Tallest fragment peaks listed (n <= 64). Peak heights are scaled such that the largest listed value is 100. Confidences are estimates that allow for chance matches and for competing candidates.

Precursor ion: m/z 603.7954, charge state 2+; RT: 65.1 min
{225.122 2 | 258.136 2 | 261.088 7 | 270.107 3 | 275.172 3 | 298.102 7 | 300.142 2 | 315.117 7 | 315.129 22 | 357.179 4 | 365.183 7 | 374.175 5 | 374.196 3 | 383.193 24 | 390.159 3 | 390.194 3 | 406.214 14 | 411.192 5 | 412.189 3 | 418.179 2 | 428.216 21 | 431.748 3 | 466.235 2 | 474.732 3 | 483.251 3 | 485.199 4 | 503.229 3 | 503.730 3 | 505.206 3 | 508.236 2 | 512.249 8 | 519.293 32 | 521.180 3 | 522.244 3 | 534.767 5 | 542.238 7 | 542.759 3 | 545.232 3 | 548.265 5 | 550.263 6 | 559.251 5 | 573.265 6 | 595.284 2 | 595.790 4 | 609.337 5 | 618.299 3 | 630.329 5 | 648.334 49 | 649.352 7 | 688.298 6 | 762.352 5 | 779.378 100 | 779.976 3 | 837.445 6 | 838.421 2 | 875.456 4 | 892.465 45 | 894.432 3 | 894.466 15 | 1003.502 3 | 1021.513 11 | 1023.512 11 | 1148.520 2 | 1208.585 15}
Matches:
1. ANELMELMQK	0.99
Modified residues: none | Molecular formula: C50H87N13O17S2 | Theoretical neutral mass: 1205.5784 Da | Matched intensity: 63% | Source protein: Cystathionine gamma-synthase (Fjoh_2131, A5FI08) | Organism: Flavobacterium johnsoniae | Measured neutral mass: 1205.576 Da | Order not shown by the fragments: A1-N2, Q9-K10
Identified fragments: y2 (275.172); b3-17 (298.102); b3 (315.129); int NEL (357.179); int ELM (374.175); y6(2+) (390.194); y3 (406.214); b4-17 (411.192); b4 (428.216); y4 (519.293); b5-17 (542.238); b5 (559.251); precursor-17(2+) (595.284); precursor-17(2+)+i (595.790); y5-18 (630.329); y5 (648.334); b6 (688.298); y6-17 (762.352); y6 (779.378); y7 (892.465); y8-18 (1003.502); y8 (1021.513)

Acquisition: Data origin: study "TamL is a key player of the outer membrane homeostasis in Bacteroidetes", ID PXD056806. The biological material was derived from Flavobacterium johnsoniae. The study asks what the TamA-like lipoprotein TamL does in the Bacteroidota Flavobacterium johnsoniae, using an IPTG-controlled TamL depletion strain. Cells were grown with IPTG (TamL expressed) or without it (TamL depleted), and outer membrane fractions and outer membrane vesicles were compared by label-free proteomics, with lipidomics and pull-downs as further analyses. Conditions of this sample: medium: CYE medium. Proteolysis: trypsin. The spectra were recorded on timsTOF Pro.